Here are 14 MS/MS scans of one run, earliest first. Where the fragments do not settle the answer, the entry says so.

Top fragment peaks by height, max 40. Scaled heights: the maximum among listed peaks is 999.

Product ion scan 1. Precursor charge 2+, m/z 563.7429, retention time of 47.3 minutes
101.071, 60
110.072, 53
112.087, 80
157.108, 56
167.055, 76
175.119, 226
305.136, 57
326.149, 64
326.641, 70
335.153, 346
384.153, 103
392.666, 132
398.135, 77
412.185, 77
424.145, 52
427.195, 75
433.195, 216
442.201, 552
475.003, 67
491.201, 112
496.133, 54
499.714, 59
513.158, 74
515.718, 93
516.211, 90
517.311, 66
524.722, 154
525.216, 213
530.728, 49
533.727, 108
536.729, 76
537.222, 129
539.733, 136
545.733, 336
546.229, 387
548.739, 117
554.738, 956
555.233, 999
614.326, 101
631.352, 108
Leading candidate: QDVDNASLAR, carrying a calcium ion in place of two protons (+37.947 Da) at an undetermined site
Est. probability: 0.90
Precursor neutral mass: 1125.471 Da
Ions assigned: 175.119 (y1), 517.311 (y5), 631.352 (y6), 392.666 (y7^2+), 442.201 (y8^2+), 499.714 (y9^2+), 496.133 (b4), 157.108 (y1-18), 614.326 (y6-17), 384.153 (y7-17^2+), 433.195 (y8-18^2+), 491.201 (y9-17^2+), 101.071 (a1), 554.738 (precursor-18^2+), 555.233 (precursor-17^2+), 112.087 (immonium R-17)

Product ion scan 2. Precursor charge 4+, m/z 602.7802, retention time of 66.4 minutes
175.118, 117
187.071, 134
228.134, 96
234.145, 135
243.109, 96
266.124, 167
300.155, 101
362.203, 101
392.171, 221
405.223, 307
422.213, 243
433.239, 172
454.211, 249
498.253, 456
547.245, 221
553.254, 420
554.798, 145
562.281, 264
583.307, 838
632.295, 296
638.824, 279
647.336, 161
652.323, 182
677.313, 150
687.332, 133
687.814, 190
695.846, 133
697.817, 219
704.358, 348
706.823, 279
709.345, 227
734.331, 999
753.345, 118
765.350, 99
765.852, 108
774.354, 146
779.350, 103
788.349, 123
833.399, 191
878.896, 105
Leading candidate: HQGVMVGMGQK[Carbamidomethyl]DSYVGDEAQSK
Est. probability: 0.35
Also possible: HQGVMVGMGQKD[Carbamidomethyl]SYVGDEAQSK - 0.25; HQGVMVGM[Carbamidomethyl]GQKDSYVGDEAQSK - 0.15
Precursor neutral mass: 2407.092 Da
Ions assigned (top candidate): 234.145 (y2), 362.203 (y3), 433.239 (y4), 562.281 (y5), 677.313 (y6), 734.331 (y7), 833.399 (y8), 878.896 (y16^2+), 266.124 (b2), 422.213 (b4), 553.254 (b5), 652.323 (b6), 709.345 (b7), 706.823 (b13^2+), 788.349 (b14^2+), 697.817 (b13-18^2+), 779.350 (b14-18^2+)

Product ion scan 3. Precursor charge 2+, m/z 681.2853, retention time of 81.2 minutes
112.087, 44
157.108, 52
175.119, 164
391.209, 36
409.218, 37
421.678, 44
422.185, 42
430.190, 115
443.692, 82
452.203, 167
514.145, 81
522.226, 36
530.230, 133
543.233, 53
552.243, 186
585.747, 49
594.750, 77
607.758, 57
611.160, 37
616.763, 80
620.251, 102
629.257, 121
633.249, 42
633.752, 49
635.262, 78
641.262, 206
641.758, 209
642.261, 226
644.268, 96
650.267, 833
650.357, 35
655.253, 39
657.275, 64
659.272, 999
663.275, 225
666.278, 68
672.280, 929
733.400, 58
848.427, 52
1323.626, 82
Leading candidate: no confident match
Precursor neutral mass: 1360.556 Da

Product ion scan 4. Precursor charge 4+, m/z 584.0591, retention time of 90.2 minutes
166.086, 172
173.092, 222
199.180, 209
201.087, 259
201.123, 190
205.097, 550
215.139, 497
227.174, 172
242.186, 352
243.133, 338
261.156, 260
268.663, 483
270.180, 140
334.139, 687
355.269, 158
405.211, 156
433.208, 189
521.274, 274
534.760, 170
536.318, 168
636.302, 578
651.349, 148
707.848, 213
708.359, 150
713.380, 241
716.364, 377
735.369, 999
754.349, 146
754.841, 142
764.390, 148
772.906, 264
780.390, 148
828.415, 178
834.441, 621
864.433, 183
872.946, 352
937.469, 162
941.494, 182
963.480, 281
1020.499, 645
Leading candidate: LKLEAELGNM[Carbamidomethyl]QGLVEDFKNK
Est. probability: 0.15
Also possible: LKLEAE[Carbamidomethyl]LGNMQGLVEDFKNK - 0.10; LKLE[Carbamidomethyl]AELGNMQGLVEDFKNK - 0.10
Precursor neutral mass: 2332.207 Da
Ions assigned (top candidate): 261.156 (y2), 536.318 (y4), 268.663 (y4^2+), 651.349 (y5), 780.390 (y6), 242.186 (b2), 355.269 (b3)

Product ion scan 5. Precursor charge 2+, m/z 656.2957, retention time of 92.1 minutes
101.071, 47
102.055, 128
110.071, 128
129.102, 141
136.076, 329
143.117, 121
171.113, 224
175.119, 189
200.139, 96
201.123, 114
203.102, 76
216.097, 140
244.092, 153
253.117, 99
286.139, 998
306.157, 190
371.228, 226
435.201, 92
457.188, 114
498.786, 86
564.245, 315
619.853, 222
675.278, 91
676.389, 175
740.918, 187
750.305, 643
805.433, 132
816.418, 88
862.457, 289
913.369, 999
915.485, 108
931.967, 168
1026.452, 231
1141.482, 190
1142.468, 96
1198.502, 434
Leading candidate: LGDLYE[Carbamidomethyl]EEMR
Est. probability: 0.70
Precursor neutral mass: 1310.577 Da
Ions assigned: 175.119 (y1), 306.157 (y2), 435.201 (y3), 564.245 (y4), 750.305 (y5), 913.369 (y6), 457.188 (y6^2+), 1026.452 (y7), 1141.482 (y8), 1198.502 (y9), 171.113 (b2), 286.139 (b3), 143.117 (a2), 102.055 (immonium E), 136.076 (immonium Y)

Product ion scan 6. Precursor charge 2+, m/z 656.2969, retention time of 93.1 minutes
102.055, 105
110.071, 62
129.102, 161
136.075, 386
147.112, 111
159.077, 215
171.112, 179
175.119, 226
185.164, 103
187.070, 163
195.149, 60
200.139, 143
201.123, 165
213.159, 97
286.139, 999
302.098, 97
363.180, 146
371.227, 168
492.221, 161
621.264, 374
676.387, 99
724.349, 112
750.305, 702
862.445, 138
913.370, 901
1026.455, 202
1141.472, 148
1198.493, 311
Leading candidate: LGDLYEEEM[Carbamidomethyl]R
Est. probability: 0.60
Also possible: LGDLYEEE[Carbamidomethyl]MR - 0.10
Precursor neutral mass: 1310.579 Da
Ions assigned (top candidate): 175.119 (y1), 363.180 (y2), 492.221 (y3), 621.264 (y4), 750.305 (y5), 913.370 (y6), 1026.455 (y7), 1141.472 (y8), 1198.493 (y9), 171.112 (b2), 286.139 (b3), 102.055 (immonium E), 136.075 (immonium Y)

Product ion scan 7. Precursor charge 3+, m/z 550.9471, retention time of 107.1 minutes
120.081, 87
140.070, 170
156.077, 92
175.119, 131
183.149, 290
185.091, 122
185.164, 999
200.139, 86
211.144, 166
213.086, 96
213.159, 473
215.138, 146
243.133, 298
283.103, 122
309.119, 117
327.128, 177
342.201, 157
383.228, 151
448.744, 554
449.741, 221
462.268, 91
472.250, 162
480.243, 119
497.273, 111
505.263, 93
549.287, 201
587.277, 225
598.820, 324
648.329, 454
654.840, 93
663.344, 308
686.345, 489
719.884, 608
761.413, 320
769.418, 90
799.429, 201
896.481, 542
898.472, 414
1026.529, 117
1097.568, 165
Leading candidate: ET[Dehydrated]NLDSLPLVDTHSK
Est. probability: 0.50
Also possible: E[Dehydrated]TNLDSLPLVDTHSK - 0.35
Precursor neutral mass: 1649.819 Da
Ions assigned (top candidate): 472.250 (y4), 587.277 (y5), 686.345 (y6), 799.429 (y7), 896.481 (y8), 448.744 (y8^2+), 719.884 (y13^2+), 213.086 (b2), 327.128 (b3), 309.119 (b3-18), 185.091 (a2), 663.344 (PLVDTH internal)

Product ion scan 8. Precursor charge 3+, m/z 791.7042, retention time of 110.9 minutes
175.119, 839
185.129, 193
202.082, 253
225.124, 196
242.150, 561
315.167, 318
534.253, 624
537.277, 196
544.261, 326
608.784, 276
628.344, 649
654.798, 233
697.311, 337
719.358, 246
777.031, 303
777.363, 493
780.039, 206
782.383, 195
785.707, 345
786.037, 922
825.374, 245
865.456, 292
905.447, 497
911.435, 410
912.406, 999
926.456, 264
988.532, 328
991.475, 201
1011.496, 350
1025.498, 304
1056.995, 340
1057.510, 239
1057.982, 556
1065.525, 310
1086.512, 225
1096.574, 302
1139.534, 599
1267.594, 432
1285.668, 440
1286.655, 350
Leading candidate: LQEEMLQREEAENTLQSFR and a sodium ion in place of a proton (+21.982 Da), position not fixed by the fragments
Est. probability: 0.40
Precursor neutral mass: 2372.091 Da
Ions assigned: 175.119 (y1), 537.277 (y4), 865.456 (y7), 1065.525 (y9), 926.456 (y15^2+), 242.150 (b2), 654.798 (b10^2+), 1057.982 (y17-17^2+), 225.124 (b2-17), 785.707 (precursor-18^3+), 786.037 (precursor-17^3+)

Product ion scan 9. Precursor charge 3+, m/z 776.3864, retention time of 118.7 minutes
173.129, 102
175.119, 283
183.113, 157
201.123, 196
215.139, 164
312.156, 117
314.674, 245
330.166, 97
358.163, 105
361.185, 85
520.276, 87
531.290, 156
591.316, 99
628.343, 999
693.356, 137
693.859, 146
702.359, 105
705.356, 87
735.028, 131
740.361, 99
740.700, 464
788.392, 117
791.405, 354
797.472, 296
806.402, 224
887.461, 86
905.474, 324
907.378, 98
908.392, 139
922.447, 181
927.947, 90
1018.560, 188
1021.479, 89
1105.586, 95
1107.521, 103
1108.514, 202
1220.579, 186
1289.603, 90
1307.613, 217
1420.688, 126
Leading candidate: KDLYANTVLSGGST[Dehydrated]M[Oxidation]YPGIADR
Est. probability: 0.75
Also possible: KDLYANTVLSGGS[Dehydrated]TM[Oxidation]YPGIADR - 0.15
Precursor neutral mass: 2326.137 Da
Ions assigned (top candidate): 175.119 (y1), 361.185 (y3), 531.290 (y5), 628.343 (y6), 314.674 (y6^2+), 791.405 (y7), 1021.479 (y9), 1108.514 (y10), 520.276 (b4), 591.316 (b5), 705.356 (b6), 806.402 (b7), 905.474 (b8), 1018.560 (b9), 1105.586 (b10), 788.392 (b7-18), 887.461 (b8-18), 173.129 (TV-28 internal), 183.113 (TV-18 internal), 201.123 (TV internal)

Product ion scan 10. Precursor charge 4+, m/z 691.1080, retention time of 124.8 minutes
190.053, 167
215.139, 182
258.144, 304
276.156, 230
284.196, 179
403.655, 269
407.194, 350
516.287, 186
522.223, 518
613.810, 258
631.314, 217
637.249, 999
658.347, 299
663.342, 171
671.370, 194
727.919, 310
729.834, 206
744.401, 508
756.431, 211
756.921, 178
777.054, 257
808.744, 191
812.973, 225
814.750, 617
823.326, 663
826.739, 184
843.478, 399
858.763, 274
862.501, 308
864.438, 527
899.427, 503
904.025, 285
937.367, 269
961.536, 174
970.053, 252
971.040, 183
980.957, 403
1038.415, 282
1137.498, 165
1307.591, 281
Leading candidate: RGILTLKYPMEHGIITNWDDMEK selected as M+1
Est. probability: 0.90
Precursor neutral mass: 2760.403 Da (M+1 peak)
Ions assigned: 276.156 (y2), 407.194 (y3), 522.223 (y4), 637.249 (y5), 823.326 (y6), 937.367 (y7), 1038.415 (y8), 729.834 (y12^2+), 258.144 (y2-18), 403.655 (y6-17^2+), 284.196 (GIL internal)

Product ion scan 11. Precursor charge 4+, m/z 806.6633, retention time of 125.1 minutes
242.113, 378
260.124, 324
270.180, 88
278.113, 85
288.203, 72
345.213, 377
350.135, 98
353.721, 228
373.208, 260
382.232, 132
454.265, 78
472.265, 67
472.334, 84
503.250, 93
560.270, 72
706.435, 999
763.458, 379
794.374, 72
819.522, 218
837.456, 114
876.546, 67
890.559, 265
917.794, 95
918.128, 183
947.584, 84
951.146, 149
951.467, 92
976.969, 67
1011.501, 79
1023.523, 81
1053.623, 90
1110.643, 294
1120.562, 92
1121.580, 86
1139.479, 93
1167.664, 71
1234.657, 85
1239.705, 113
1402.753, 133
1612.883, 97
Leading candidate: TTGIVMDS[Formyl]GDGVTHIVPIYEGYALPHAILR
Est. probability: 0.25
Also possible: TTGIVMDSGDGVT[Formyl]HIVPIYEGYALPHAILR - 0.10
Precursor neutral mass: 3222.624 Da
Ions assigned (top candidate): 288.203 (y2), 706.435 (y6), 353.721 (y6^2+), 819.522 (y7), 890.559 (y8), 1053.623 (y9), 1110.643 (y10), 1402.753 (y12), 1612.883 (y14), 951.146 (y26^3+), 260.124 (b3), 373.208 (b4), 345.213 (y6-17^2+), 242.113 (b3-18), 454.265 (b5-18), 270.180 (GIV internal), 350.135 (YEG internal), 503.250 (PIYE internal), 560.270 (PIYEG internal)

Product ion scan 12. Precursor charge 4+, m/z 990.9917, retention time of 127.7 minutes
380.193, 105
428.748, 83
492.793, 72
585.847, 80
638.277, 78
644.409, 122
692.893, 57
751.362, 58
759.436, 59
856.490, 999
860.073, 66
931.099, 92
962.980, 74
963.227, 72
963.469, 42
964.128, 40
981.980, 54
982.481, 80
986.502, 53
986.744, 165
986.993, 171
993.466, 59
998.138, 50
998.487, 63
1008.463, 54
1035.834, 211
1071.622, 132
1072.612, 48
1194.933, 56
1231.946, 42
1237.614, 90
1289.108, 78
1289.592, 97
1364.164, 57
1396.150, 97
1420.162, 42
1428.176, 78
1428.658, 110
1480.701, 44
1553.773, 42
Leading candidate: LHEEEIQELQAQIQEQHVQIDVDVSKPDLTAALR, carrying a calcium ion in place of two protons (+37.947 Da) at an undetermined site
Est. probability: 0.40
Precursor neutral mass: 3959.938 Da
Ions assigned: 644.409 (y6), 759.436 (y7), 856.490 (y8), 428.748 (y8^2+), 492.793 (y9^2+), 1071.622 (y10), 585.847 (y11^2+), 692.893 (y13^2+), 1237.614 (y32^3+), 380.193 (b3), 638.277 (b5), 751.362 (b6), 1008.463 (b8), 1289.108 (b21^2+), 1396.150 (b23^2+), 931.099 (b23^3+), 964.128 (b24^3+), 1035.834 (b26^3+), 986.502 (precursor-18^4+), 986.744 (precursor-17^4+), 986.993 (precursor-17^4+ 13C)

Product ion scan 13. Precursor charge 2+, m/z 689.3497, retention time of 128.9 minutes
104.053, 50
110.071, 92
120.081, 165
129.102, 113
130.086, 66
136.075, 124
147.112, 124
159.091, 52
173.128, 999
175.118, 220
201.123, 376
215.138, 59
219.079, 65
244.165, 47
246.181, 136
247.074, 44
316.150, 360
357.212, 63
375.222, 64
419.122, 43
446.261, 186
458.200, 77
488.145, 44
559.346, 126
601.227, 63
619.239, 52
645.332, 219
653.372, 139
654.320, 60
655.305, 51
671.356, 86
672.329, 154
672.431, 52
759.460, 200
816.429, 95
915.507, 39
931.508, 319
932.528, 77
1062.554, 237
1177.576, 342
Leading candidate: SLDMD[Carbamidomethyl]SIIAEVK
Est. probability: 0.75
Precursor neutral mass: 1376.685 Da
Ions assigned: 147.112 (y1), 246.181 (y2), 375.222 (y3), 446.261 (y4), 559.346 (y5), 672.431 (y6), 759.460 (y7), 931.508 (y8), 1062.554 (y9), 1177.576 (y10), 201.123 (b2), 316.150 (b3), 619.239 (b5), 129.102 (y1-18), 130.086 (y1-17), 357.212 (y3-18), 601.227 (b5-18), 173.128 (a2), 219.079 (DM-28 internal), 247.074 (DM internal), 419.122 (DMD[Carbamidomethyl] internal), 104.053 (immonium M)

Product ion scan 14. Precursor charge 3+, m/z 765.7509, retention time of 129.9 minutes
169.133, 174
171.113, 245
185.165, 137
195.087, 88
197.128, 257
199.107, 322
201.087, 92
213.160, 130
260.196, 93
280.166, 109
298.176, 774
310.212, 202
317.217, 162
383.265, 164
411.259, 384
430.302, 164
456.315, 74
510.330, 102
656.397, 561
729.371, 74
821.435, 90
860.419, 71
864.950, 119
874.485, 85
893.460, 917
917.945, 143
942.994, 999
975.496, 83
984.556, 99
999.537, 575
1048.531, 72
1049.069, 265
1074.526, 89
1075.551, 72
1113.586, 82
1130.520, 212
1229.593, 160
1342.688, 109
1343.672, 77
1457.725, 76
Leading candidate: TPVIVGSALC[Carbamidomethyl]ALEGRDPELGLK
Est. probability: 0.99
Precursor neutral mass: 2294.231 Da
Ions assigned: 260.196 (y2), 317.217 (y3), 430.302 (y4), 656.397 (y6), 1113.586 (y10), 729.371 (y13^2+), 821.435 (y15^2+), 864.950 (y16^2+), 893.460 (y17^2+), 942.994 (y18^2+), 999.537 (y19^2+), 1049.069 (y20^2+), 199.107 (b2), 298.176 (b3), 411.259 (b4), 510.330 (b5), 280.166 (b3-18), 171.113 (a2), 383.265 (a4), 169.133 (PV-28 internal), 185.165 (VI-28 internal), 197.128 (PV internal), 213.160 (VI internal), 310.212 (PVI internal)

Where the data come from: Origin (species): Homo sapiens. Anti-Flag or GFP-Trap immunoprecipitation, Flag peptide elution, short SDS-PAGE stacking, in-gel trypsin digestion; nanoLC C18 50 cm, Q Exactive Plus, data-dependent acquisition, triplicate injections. Sample conditions: strain: MiaPaCa-2; material: cell lysate immunoprecipitate; genotype: Flag-NUPR1 overexpression; treatment: glucose starvation; time: 24 h; extract: anti-Flag immunoprecipitation. Proteins were proteolysed with trypsin. Instrument used: Q Exactive Plus. Fragmentation used: HCD.